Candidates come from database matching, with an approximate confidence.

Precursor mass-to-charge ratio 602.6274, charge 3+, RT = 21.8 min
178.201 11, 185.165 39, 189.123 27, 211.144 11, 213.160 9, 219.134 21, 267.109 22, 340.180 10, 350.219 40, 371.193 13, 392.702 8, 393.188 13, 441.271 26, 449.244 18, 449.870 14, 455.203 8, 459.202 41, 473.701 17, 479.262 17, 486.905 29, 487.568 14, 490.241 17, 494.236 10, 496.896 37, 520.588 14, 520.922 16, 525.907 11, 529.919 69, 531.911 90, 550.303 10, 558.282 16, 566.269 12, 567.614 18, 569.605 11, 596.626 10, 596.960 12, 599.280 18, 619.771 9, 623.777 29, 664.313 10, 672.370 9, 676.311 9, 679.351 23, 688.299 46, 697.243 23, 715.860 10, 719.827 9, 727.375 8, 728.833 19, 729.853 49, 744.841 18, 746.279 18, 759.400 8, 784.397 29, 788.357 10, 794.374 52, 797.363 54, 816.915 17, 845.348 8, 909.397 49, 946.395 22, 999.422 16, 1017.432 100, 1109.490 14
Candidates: {"VIHEAEDDLGKGGHELS": "99%"}
Modifications: none; Matched intensity: 42%; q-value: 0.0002; Measured neutral mass: 1804.860 Da; Order not fixed by the main ion series: E6-D7, G12-H14, L16-S17
Ions assigned: {"531.911": "y15+++", "797.363": "y15++", "794.374": "b7", "909.397": "b8", "729.853": "b14++", "350.219": "b3", "185.165": "a2", "784.397": "y8", "219.134": "y2", "728.833": "y14++", "599.280": "y6", "449.244": "y9++", "479.262": "b4", "596.960": "precursor-H2O+++ isotope", "569.605": "y16+++", "550.303": "b5", "664.313": "y13++", "788.357": "y15-H2O++", "596.626": "precursor-H2O+++", "213.160": "b2", "719.827": "y14-H2O++", "392.702": "y8++", "727.375": "y7", "455.203": "b8++"}

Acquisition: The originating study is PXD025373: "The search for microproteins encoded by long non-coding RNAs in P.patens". The sample comes from Physcomitrium patens. Peptidomic mass spectrometry of the moss Physcomitrella patens was used to validate translation of small open reading frames predicted in long non-coding RNAs. Endogenous peptide extraction as described previously; LC-MS/MS on a Q Exactive HF. Sample conditions: material: gametophore; extract: endogenous peptides. Prep note: protease digestion skipped. Peptides were fragmented with HCD and the spectra were recorded on Q Exactive HF.